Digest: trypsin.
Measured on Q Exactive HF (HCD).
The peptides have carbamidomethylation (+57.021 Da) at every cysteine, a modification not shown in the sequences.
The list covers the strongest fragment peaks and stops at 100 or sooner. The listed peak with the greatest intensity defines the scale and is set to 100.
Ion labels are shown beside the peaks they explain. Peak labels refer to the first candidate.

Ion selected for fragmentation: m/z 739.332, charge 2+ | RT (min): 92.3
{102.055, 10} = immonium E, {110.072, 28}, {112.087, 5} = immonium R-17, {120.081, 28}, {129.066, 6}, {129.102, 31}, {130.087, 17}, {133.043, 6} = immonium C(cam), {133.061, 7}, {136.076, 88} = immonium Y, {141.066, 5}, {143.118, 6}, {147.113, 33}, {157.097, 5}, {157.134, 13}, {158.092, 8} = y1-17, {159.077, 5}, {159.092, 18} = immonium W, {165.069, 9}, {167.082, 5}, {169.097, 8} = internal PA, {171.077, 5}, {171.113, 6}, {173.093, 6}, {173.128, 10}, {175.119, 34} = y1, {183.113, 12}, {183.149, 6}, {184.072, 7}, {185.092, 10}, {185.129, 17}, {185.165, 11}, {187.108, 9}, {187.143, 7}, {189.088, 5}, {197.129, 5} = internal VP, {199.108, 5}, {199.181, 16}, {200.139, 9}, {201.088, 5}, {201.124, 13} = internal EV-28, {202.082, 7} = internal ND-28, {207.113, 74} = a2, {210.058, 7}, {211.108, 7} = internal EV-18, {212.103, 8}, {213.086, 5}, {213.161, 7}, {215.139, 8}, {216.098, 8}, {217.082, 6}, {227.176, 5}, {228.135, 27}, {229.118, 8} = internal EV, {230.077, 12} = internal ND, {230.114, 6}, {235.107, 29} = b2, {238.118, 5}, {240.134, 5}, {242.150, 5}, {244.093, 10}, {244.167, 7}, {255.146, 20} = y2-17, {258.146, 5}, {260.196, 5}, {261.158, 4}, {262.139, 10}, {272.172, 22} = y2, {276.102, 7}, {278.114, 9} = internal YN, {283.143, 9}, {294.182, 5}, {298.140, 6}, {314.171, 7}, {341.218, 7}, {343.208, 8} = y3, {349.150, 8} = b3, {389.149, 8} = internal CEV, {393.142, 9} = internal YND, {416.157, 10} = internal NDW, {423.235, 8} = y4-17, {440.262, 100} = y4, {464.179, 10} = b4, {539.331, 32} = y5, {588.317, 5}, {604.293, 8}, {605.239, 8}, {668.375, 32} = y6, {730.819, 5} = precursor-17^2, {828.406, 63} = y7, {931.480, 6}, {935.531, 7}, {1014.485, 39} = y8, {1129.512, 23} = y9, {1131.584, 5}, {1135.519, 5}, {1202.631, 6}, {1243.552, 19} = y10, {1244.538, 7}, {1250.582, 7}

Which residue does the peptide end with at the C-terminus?
Arginine (R)

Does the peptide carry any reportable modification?
No reportable modification.

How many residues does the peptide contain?
It has 12 residues.

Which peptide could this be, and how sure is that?
AYNDWCEVPAPR [99%]

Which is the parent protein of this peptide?
Putative aldehyde dehydrogenase family 7 member A1 homolog (alh-9, P46562, Caenorhabditis elegans), residues 88 to 99.